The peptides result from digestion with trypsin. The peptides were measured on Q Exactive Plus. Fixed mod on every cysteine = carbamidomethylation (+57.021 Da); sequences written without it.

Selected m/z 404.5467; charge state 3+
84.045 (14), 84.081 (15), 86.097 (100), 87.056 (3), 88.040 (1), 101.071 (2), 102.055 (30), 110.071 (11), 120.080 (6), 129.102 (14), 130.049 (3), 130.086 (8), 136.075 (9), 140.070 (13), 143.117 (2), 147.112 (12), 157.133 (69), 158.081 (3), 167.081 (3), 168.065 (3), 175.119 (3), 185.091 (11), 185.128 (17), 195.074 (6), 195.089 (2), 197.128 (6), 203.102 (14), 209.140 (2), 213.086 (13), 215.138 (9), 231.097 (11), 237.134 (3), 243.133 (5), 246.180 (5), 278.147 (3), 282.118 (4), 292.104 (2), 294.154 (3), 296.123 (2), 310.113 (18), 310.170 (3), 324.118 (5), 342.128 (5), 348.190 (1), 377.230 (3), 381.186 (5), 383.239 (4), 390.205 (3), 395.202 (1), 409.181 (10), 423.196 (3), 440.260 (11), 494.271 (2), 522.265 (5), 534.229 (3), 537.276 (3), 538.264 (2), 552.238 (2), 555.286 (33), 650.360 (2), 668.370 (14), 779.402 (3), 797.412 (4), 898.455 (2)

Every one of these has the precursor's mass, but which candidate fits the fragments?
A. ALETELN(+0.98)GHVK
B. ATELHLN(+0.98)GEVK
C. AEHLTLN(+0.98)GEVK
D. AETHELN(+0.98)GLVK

Choose A, ALETELN(+0.98)GHVK. Number of matched b and y ions: 10 for A, 3 for B, 2 for C and 2 for D.

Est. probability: 99%
Interpreted peaks: 147.112 = y1, 246.180 = y2, 383.239 = y3, 440.260 = y4, 555.286 = y5, 278.147 = y5²⁺, 668.370 = y6, 797.412 = y7, 898.455 = y8, 185.128 = b2, 129.102 = y1-H2O, 130.086 = y1-NH3, 538.264 = y5-NH3, 779.402 = y7-H2O, 390.205 = y7-H2O²⁺, 157.133 = a2, 195.089 = internal GH, 203.102 = internal ET-CO, 209.140 = internal HV-CO, 213.086 = internal ET-H2O, 215.138 = internal LE-CO, 231.097 = internal ET, 237.134 = internal HV, 243.133 = internal LE, 294.154 = internal GHV, 310.113 = internal N(+0.98)GH, 409.181 = internal N(+0.98)GHV, 423.196 = internal LN(+0.98)GH, 84.045 = Imm-E-H2O, 84.081 = Imm-K-NH3, 86.097 = Imm-L/I, 102.055 = Imm-E, 110.071 = Imm-H